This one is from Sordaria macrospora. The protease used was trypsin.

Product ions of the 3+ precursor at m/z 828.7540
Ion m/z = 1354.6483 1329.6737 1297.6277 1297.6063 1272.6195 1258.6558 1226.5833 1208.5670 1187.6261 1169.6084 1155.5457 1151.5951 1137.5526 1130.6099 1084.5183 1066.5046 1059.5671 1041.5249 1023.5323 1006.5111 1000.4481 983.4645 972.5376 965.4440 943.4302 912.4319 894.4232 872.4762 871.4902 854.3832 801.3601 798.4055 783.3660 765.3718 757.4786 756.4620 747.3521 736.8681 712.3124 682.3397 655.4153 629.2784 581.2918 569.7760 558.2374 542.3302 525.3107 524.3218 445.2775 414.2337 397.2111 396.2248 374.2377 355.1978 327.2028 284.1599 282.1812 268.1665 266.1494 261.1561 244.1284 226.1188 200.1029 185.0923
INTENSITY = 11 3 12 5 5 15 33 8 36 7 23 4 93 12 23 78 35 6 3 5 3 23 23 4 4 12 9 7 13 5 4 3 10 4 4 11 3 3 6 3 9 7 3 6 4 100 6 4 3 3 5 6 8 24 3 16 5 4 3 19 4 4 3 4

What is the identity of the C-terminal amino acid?
K (lysine).

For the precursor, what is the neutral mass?
Applying (m/z − 1.00728) × 3 yields 2483.240 Da.

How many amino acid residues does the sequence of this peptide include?
26 amino acid residues.

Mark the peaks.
{"261.1561": "y2", "374.2377": "y3", "445.2775": "y4", "542.3302": "y5", "655.4153": "y6", "756.4620": "y7", "871.4902": "y8", "972.5376": "y9", "1059.5671": "y10", "1130.6099": "y11", "1187.6261": "y12", "1258.6558": "y13", "185.0923": "b2", "284.1599": "b3", "355.1978": "b4", "581.2918": "b6", "682.3397": "b7", "912.4319": "b9", "983.4645": "b10", "1084.5183": "b11", "1155.5457": "b12", "1226.5833": "b13", "1297.6277": "b14", "1354.6483": "b15", "244.1284": "y2-NH3", "1169.6084": "y12-H2O", "266.1494": "b3-H2O", "765.3718": "b8-H2O", "894.4232": "b9-H2O", "1066.5046": "b11-H2O", "1137.5526": "b12-H2O", "327.2028": "a4", "200.1029": "internal AAG", "268.1665": "internal PVA", "282.1812": "internal LPA", "396.2248": "internal PALN", "397.2111": "internal VAPE", "558.2374": "internal PETTE", "629.2784": "internal PETTEA"}

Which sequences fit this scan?
SPVAPETTEATAAAGASTDTLPALNK
Confidence: firm, 98%
Not ruled out: none found

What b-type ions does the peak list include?
b2, b3, b4, b6, b7, b9, b10, b11, b12, b13, b14 and b15.

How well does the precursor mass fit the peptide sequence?
Since the calculated m/z is 828.7537, the error works out to +0.4 ppm.

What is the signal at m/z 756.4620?
m/z 756.4620 is assigned as y7, that is, the last 7 residues (TLPALNK), charge 1+.